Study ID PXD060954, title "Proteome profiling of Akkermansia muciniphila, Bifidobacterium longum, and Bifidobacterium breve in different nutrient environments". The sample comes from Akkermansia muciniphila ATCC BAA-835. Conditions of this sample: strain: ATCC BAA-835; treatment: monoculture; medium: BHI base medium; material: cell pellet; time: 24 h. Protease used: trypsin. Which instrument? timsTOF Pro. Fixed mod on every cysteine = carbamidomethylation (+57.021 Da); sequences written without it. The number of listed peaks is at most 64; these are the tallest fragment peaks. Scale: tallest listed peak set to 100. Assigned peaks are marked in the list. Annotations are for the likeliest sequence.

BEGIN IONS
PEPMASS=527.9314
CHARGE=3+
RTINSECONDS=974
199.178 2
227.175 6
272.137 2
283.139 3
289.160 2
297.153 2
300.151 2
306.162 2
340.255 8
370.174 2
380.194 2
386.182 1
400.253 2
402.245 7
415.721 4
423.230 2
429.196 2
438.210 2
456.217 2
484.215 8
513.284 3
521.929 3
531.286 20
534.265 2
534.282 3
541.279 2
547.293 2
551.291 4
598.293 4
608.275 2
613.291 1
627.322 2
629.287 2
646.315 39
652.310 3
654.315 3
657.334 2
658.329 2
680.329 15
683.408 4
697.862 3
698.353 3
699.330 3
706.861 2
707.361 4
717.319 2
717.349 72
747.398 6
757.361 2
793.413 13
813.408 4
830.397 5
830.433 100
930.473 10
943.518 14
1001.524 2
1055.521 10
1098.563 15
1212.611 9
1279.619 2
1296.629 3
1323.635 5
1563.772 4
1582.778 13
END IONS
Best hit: none found
Precursor neutral mass: 1580.772 Da